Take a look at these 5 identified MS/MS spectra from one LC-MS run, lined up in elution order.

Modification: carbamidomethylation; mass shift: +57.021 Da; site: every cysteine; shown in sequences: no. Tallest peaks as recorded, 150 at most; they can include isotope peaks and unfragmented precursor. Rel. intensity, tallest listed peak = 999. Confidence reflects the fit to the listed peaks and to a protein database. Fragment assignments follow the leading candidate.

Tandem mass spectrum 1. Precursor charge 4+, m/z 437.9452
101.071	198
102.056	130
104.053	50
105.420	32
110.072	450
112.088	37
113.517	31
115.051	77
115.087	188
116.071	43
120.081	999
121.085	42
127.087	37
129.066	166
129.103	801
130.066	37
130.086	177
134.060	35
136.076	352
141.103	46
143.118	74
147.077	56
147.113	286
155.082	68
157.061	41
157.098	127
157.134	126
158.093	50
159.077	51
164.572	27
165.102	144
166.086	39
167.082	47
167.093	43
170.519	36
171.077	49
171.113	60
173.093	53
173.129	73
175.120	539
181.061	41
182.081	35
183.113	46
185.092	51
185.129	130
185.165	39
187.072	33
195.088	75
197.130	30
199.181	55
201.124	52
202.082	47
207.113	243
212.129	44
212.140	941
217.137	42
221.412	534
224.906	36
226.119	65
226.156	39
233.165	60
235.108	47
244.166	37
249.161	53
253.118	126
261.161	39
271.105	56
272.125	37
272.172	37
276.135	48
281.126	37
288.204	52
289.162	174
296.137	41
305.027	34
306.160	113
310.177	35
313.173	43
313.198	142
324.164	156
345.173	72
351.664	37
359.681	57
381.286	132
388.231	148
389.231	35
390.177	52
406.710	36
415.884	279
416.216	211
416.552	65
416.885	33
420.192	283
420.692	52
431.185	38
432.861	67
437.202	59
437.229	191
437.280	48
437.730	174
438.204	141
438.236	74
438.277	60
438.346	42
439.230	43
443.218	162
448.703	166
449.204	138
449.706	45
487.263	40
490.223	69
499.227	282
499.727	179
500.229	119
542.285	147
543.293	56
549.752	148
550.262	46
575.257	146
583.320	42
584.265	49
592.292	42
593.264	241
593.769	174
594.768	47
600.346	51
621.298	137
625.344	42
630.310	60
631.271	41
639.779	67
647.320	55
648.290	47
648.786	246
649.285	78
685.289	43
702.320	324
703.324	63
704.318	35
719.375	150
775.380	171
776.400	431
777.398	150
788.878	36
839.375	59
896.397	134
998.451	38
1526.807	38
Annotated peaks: 175.120 [y1], 306.160 [y2], 443.218 [y3], 542.285 [y4], 702.320 [y5], 351.664 [y5++], 839.375 [y6], 420.192 [y6++], 896.397 [y7], 448.703 [y7++], 499.227 [y8++], 549.752 [y9++], 593.264 [y10++], 158.093 [y1-NH3], 685.289 [y5-NH3], 490.223 [y8-H2O++], 584.265 [y10-H2O++], 648.290 [y11-H2O++], 648.786 [y11-NH3++], 271.105 [b3-H2O], 296.137 [internal-TGH], 101.071 [immonium Q], 104.053 [immonium M], 110.072 [immonium H], 112.088 [immonium R-NH3], 120.081 [immonium F], 121.085 [immonium F isotope], 420.692 [y6++ isotope], 449.204 [y7++ isotope], 449.706 [y7++ 2nd isotope], 499.727 [y8++ isotope], 500.229 [y8++ 2nd isotope], 543.293 [y4 isotope], 593.769 [y10++ isotope], 649.285 [y11-NH3++ isotope], 703.324 [y5 isotope]
Peptide matches: {"[Carbamyl]-GSTFQSTTGHCVHMR": "confident"}
Mass error: -0.1 ppm
Taxon: Homo sapiens
Order not shown by the fragments: G1-Q5

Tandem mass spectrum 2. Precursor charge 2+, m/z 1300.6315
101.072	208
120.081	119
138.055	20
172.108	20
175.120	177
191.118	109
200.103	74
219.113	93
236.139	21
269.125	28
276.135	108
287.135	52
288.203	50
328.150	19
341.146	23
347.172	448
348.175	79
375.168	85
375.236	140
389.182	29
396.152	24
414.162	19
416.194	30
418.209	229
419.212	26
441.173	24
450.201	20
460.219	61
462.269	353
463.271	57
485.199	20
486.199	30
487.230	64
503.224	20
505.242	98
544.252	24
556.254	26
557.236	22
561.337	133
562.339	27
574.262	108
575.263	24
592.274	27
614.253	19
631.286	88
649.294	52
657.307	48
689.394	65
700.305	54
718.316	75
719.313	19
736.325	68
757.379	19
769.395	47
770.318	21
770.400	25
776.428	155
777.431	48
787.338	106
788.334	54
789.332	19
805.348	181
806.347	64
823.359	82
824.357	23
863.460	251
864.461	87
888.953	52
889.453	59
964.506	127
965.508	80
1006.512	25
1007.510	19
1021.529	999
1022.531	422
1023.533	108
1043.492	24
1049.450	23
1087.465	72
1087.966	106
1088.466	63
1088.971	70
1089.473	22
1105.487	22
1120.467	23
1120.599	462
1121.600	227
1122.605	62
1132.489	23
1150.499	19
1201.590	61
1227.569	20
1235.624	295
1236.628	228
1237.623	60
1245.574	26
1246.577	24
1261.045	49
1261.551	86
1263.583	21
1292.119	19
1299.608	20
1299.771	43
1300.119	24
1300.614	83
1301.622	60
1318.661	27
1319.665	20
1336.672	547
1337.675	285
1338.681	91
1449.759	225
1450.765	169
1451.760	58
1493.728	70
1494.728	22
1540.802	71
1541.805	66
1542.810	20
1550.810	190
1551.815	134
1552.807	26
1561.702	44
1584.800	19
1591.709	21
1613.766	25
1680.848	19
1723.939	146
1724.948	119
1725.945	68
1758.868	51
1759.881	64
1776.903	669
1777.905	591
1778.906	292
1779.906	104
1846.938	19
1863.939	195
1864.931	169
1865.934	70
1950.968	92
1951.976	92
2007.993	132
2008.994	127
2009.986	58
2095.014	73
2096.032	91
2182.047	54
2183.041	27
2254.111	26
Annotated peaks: 175.120 [y1], 288.203 [y2], 375.236 [y3], 462.269 [y4], 561.337 [y5], 689.394 [y6], 776.428 [y7], 863.460 [y8], 964.506 [y9], 1021.529 [y10], 1120.599 [y11], 1235.624 [y12], 1336.672 [y13], 1449.759 [y14], 1550.810 [y15], 1776.903 [y17], 888.953 [y17++], 1863.939 [y18], 1950.968 [y19], 389.182 [b3], 1318.661 [y13-H2O], 1759.881 [y17-NH3], 1561.702 [b15-H2O], 172.108 [internal-QA-CO], 200.103 [internal-QA], 269.125 [internal-QAS-H2O], 287.135 [internal-QAS], 328.150 [internal-PET], 657.307 [internal-PETLTD], 101.072 [immonium Q], 120.081 [immonium F], 463.271 [y4 isotope], 562.339 [y5 isotope], 777.431 [y7 isotope], 864.461 [y8 isotope], 889.453 [y17++ isotope], 965.508 [y9 isotope], 1022.531 [y10 isotope], 1023.533 [y10 2nd isotope], 1121.600 [y11 isotope], 1122.605 [y11 2nd isotope], 1236.628 [y12 isotope], 1237.623 [y12 2nd isotope], 1319.665 [y13-H2O isotope], 1337.675 [y13 isotope], 1338.681 [y13 2nd isotope], 1450.765 [y14 isotope], 1451.760 [y14 2nd isotope], 1551.815 [y15 isotope], 1552.807 [y15 2nd isotope], 1777.905 [y17 isotope], 1778.906 [y17 2nd isotope], 1779.906 [y17 3rd isotope], 1864.931 [y18 isotope], 1865.934 [y18 2nd isotope], 1951.976 [y19 isotope]
Peptide matches: {"[Acetyl]-FQASSSSSPETLTDVGTSSQVSSLR": "fairly confident"}
Mass error: +9.0 ppm
Taxon: Homo sapiens
Order not shown by the fragments: F1-A3, P9-E10

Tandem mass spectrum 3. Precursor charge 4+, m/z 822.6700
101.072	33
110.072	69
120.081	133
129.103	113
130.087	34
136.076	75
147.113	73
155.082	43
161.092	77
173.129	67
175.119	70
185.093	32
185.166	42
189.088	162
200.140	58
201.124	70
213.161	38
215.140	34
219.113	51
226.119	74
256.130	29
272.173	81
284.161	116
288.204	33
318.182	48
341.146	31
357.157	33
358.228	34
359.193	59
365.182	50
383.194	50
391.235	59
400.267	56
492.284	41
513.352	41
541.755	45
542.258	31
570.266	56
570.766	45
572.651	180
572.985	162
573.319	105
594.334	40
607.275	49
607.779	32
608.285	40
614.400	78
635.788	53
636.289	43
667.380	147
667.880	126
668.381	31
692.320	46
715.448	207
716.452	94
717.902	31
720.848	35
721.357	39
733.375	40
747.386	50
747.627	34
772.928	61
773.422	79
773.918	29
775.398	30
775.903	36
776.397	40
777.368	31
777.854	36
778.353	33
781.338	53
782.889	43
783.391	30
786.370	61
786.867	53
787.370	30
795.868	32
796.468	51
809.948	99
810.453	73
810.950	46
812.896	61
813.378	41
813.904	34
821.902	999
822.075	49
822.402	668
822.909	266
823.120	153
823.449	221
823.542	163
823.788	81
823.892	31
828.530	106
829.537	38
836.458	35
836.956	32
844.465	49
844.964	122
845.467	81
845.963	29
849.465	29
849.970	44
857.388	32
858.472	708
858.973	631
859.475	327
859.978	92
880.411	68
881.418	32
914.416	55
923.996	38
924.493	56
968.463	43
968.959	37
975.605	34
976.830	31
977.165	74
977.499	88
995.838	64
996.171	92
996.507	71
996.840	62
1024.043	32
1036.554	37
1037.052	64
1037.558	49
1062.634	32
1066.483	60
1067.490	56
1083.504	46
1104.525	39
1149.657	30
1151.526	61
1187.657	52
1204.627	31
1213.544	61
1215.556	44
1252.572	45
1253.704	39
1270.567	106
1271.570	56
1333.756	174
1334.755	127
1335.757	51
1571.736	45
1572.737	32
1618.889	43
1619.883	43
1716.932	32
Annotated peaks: 175.119 [y1], 272.173 [y2], 400.267 [y3], 513.352 [y4], 614.400 [y5], 715.448 [y6], 358.228 [y6++], 828.530 [y7], 975.605 [y8], 1062.634 [y9], 1149.657 [y10], 1333.756 [y12], 667.380 [y12++], 717.902 [y13++], 1618.889 [y15], 809.948 [y15++], 858.472 [y16++], 572.651 [y16+++], 923.996 [y17++], 1036.554 [y19++], 976.830 [y27+++], 995.838 [y28+++], 775.398 [y29++++], 189.088 [b2], 359.193 [b4], 880.411 [b9], 720.848 [b14++], 1571.736 [b15], 786.370 [b15++], 849.465 [y16-H2O++], 284.161 [b3-H2O], 777.368 [b15-H2O++], 777.854 [b15-NH3++], 968.463 [b19-H2O++], 161.092 [a2], 155.082 [internal-GP], 173.129 [internal-SI-CO], 185.093 [internal-PS], 201.124 [internal-SI], 215.140 [internal-LT], 226.119 [internal-PQ], 357.157 [internal-PQM], 383.194 [internal-PPST], 692.320 [internal-PHTPQM], 101.072 [immonium Q], 110.072 [immonium H], 120.081 [immonium F], 572.985 [y16+++ isotope], 573.319 [y16+++ 2nd isotope], 667.880 [y12++ isotope], 668.381 [y12++ 2nd isotope], 716.452 [y6 isotope], 778.353 [b15-NH3++ isotope], 786.867 [b15++ isotope], 787.370 [b15++ 2nd isotope], 810.453 [y15++ isotope], 810.950 [y15++ 2nd isotope], 829.537 [y7 isotope], 849.970 [y16-H2O++ isotope], 858.973 [y16++ isotope], 859.475 [y16++ 2nd isotope], 859.978 [y16++ 3rd isotope], 881.418 [b9 isotope], 924.493 [y17++ isotope], 968.959 [b19-H2O++ isotope], 977.165 [y27+++ isotope], 977.499 [y27+++ 2nd isotope], 996.171 [y28+++ isotope], 996.507 [y28+++ 2nd isotope], 996.840 [y28+++ 3rd isotope], 1037.052 [y19++ isotope], 1037.558 [y19++ 2nd isotope], 1334.755 [y12 isotope], 1335.757 [y12 2nd isotope], 1572.737 [b15 isotope], 1619.883 [y15 isotope]
Peptide matches: {"TSIGPAESHPHTPQMPPSTPSSSFLTTLKPR with an M+1 precursor": "fairly confident"}
Taxon: Homo sapiens
Order not shown by the fragments: T1-S2, P5-H9, P10-T12, P13-Q14, P17-S18, P20-S21

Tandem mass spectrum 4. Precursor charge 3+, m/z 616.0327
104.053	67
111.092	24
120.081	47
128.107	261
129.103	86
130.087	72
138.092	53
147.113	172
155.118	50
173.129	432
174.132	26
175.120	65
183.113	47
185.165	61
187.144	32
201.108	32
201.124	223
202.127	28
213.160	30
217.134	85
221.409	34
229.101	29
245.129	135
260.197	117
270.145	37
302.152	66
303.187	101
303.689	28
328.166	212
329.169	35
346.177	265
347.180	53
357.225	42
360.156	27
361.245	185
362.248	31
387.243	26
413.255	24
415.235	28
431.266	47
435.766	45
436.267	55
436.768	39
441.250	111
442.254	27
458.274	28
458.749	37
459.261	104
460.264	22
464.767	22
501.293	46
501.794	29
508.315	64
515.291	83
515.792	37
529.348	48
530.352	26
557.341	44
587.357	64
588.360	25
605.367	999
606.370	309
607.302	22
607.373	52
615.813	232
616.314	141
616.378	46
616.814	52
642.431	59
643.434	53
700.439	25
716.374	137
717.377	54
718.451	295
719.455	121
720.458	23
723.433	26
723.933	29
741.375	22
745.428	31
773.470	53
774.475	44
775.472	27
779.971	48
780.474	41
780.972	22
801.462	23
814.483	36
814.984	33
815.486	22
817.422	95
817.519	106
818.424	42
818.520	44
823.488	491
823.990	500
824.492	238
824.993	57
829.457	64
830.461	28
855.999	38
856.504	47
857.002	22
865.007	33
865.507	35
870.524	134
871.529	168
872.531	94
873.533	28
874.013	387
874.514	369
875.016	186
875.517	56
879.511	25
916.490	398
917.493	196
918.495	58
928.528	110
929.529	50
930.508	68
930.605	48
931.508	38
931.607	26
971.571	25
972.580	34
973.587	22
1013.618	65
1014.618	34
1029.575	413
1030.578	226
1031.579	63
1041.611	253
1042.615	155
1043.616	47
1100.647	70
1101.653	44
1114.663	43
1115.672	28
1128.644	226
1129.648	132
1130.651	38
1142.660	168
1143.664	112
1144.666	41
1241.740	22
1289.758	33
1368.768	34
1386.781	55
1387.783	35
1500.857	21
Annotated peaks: 147.113 [y1], 260.197 [y2], 361.245 [y3], 508.315 [y4], 605.367 [y5], 303.187 [y5++], 718.451 [y6], 817.519 [y7], 930.605 [y8], 1289.758 [y11], 723.433 [y12++], 779.971 [y13++], 823.488 [y14++], 874.013 [y15++], 201.124 [b2], 557.341 [b5], 801.462 [b7], 916.490 [b8], 458.749 [b8++], 1029.575 [b9], 515.291 [b9++], 1128.644 [b10], 129.103 [y1-H2O], 130.087 [y1-NH3], 587.357 [y5-H2O], 700.439 [y6-H2O], 814.483 [y14-H2O++], 865.007 [y15-H2O++], 183.113 [b2-H2O], 270.145 [b3-H2O], 173.129 [a2], 1100.647 [a10], 185.165 [internal-LV-CO], 213.160 [internal-LV], 217.134 [internal-PF-CO], 245.129 [internal-PF], 328.166 [internal-PFT-H2O], 346.177 [internal-PFT], 357.225 [internal-SLR], 360.156 [internal-PFD], 458.274 [internal-TSLR], 459.261 [internal-IPFT], 120.081 [immonium F], 174.132 [a2 isotope], 202.127 [b2 isotope], 303.689 [y5++ isotope], 329.169 [internal-PFT-H2O isotope], 347.180 [internal-PFT isotope], 362.248 [y3 isotope], 460.264 [internal-IPFT isotope], 515.792 [b9++ isotope], 588.360 [y5-H2O isotope], 606.370 [y5 isotope], 607.373 [y5 2nd isotope], 719.455 [y6 isotope], 720.458 [y6 2nd isotope], 723.933 [y12++ isotope], 780.474 [y13++ isotope], 780.972 [y13++ 2nd isotope], 814.984 [y14-H2O++ isotope], 815.486 [y14-H2O++ 2nd isotope], 818.520 [y7 isotope], 823.990 [y14++ isotope], 824.492 [y14++ 2nd isotope], 824.993 [y14++ 3rd isotope], 865.507 [y15-H2O++ isotope], 874.514 [y15++ isotope], 875.016 [y15++ 2nd isotope], 875.517 [y15++ 3rd isotope], 917.493 [b8 isotope], 918.495 [b8 2nd isotope], 931.607 [y8 isotope], 1030.578 [b9 isotope], 1031.579 [b9 2nd isotope], 1101.653 [a10 isotope], 1129.648 [b10 isotope], 1130.651 [b10 2nd isotope]
Peptide matches: {"VTSLRPFDLVIPFTIK": "confident"}
Mass error: -0.1 ppm
Taxon: Homo sapiens
Order not shown by the fragments: P6-F7
Probable second peptide in the scan: LGMIAGGTGITPMLQLIR/3 at m/z 614.68, with 175.120 [y1], 302.152 [b3], 415.235 [b4], 529.348 [y4], 642.431 [y5], 773.470 [y6], 870.524 [y7], 971.571 [y8]

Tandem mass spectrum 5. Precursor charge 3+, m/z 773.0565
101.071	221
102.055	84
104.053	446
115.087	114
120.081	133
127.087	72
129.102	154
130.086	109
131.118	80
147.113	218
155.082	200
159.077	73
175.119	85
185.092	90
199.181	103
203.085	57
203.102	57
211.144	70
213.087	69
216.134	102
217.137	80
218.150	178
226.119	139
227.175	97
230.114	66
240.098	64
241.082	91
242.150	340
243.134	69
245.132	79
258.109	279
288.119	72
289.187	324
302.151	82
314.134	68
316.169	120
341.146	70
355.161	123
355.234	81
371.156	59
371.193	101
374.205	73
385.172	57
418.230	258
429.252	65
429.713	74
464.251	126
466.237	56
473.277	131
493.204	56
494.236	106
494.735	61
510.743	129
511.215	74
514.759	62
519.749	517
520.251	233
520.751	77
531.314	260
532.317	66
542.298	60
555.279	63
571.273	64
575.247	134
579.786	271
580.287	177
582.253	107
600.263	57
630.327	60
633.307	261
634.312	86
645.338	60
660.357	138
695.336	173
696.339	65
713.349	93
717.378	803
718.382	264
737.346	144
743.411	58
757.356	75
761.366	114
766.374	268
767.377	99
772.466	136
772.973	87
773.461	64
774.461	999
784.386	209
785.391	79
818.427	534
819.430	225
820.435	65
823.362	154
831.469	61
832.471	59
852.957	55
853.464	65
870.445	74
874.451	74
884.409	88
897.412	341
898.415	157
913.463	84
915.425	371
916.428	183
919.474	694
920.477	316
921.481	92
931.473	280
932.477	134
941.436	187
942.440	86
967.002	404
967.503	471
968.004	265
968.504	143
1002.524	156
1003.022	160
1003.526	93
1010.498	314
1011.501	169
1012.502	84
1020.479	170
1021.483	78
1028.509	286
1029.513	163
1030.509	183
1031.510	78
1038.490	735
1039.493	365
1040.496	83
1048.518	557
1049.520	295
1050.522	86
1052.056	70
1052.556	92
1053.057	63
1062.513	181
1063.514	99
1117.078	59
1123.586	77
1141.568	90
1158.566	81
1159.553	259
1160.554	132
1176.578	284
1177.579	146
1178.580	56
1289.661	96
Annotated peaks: 147.113 [y1], 218.150 [y2], 289.187 [y3], 418.230 [y4], 531.314 [y5], 660.357 [y6], 717.378 [y7], 818.427 [y8], 919.474 [y9], 1048.518 [y10], 1176.578 [y11], 1289.661 [y12], 645.338 [y12++], 159.077 [b2], 600.263 [b7], 713.349 [b8], 784.386 [b9], 915.425 [b10], 1028.509 [b11], 129.102 [y1-H2O], 130.086 [y1-NH3], 1030.509 [y10-H2O], 1158.566 [y11-H2O], 1159.553 [y11-NH3], 579.786 [y11-H2O++], 511.215 [b6-H2O], 582.253 [b7-H2O], 695.336 [b8-H2O], 766.374 [b9-H2O], 897.412 [b10-H2O], 1010.498 [b11-H2O], 1123.586 [b12-H2O], 127.087 [internal-GP-CO], 155.082 [internal-GP], 185.092 [internal-PS], 199.181 [internal-LL-CO], 203.085 [internal-AM], 203.102 [internal-TT], 217.137 [internal-ML-CO], 227.175 [internal-LL], 230.114 [internal-QE-CO], 240.098 [internal-QE-H2O], 242.150 [internal-LQ], 243.134 [internal-EL], 245.132 [internal-ML], 258.109 [internal-QE], 288.119 [internal-SEA], 314.134 [internal-PSE], 316.169 [internal-LAM], 355.234 [internal-LLQ], 371.156 [internal-GPSE], 371.193 [internal-LQE], 385.172 [internal-PSEA], 429.252 [internal-LAML], 101.071 [immonium Q], 102.055 [immonium E], 104.053 [immonium M], 532.317 [y5 isotope], 580.287 [y11-H2O++ isotope], 696.339 [b8-H2O isotope], 718.382 [y7 isotope], 767.377 [b9-H2O isotope], 785.391 [b9 isotope], 819.430 [y8 isotope], 820.435 [y8 2nd isotope], 898.415 [b10-H2O isotope], 916.428 [b10 isotope], 920.477 [y9 isotope], 921.481 [y9 2nd isotope], 1011.501 [b11-H2O isotope], 1012.502 [b11-H2O 2nd isotope], 1029.513 [b11 isotope], 1031.510 [y10-H2O isotope], 1049.520 [y10 isotope], 1050.522 [y10 2nd isotope], 1160.554 [y11-NH3 isotope], 1177.579 [y11 isotope], 1178.580 [y11 2nd isotope]
Peptide matches: {"GTGPSEALAMLLQETTGELEAAK": "confident"}
Mass error: -1.8 ppm
Taxon: Homo sapiens
Order not shown by the fragments: G1-T2, G3-A7

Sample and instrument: Derived from Homo sapiens. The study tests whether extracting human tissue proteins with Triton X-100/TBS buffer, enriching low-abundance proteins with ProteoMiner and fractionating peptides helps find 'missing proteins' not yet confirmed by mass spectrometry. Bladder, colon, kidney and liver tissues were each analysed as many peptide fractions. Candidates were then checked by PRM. Experimental condition: material: bladder tissue; method: LC-MS/MS, Q Exactive HF. Tandem mass spectra were obtained by HCD.